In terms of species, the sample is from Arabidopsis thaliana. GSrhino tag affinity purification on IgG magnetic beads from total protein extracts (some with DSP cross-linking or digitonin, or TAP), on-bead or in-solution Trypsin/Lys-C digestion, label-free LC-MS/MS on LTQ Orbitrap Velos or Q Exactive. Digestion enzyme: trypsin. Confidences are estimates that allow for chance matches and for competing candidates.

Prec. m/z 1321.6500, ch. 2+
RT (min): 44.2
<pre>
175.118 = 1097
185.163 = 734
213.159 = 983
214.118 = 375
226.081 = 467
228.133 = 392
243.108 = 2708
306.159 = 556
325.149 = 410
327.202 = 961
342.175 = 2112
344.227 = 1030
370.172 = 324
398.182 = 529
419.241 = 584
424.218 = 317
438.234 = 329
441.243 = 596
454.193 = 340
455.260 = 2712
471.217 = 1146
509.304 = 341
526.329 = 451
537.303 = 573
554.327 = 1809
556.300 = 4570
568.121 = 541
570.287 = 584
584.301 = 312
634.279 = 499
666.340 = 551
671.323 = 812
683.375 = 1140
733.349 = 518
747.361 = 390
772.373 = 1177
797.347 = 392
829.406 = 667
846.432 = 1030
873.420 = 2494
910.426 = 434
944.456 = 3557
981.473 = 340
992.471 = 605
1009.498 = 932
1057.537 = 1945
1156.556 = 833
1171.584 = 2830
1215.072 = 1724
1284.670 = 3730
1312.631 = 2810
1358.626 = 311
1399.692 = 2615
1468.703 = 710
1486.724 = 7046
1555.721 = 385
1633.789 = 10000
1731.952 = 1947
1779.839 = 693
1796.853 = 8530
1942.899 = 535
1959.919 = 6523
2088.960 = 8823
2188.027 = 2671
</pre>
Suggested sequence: IVNQVEYYFSDLNLATTDHLMR [0.99]
Elemental formula: C118H180N30O37S | Explained intensity: 89% | Bonds covered: 20 of 21 | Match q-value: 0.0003 | Neutral mass: 2641.285 Da
Fragment ions:
- 1633.789: y14
- 2088.960: y17
- 1796.853: y15
- 1486.724: y13
- 1959.919: y16
- 556.300: y4
- 1284.670: y11
- 944.456: y8
- 1171.584: y10
- 1312.631: p-18^2+
- 455.260: b4
- 243.108: internal NQ
- 2188.027: y18
- 1399.692: y12
- 873.420: y7
- 342.175: internal VNQ
- 1057.537: y9
- 554.327: b5
- 772.373: y6
- 471.217: internal NQVE
- 683.375: b6
- 175.118: y1
- 846.432: b7
- 213.159: b2
- 327.202: b3
- 1009.498: b8
- 1156.556: b9
- 671.323: y5
- 185.163: a2
- 1468.703: y13-18
- 1779.839: y15-17
- 829.406: b7-17
- 992.471: b8-17
- 441.243: internal VNQV
- 419.241: y3
- 537.303: b5-17
- 306.159: y2
- 666.340: b6-17
- 1942.899: y16-17
- 526.329: a5
- 228.133: internal QV
- 214.118: internal VN
- 438.234: b4-17
- 1358.626: b11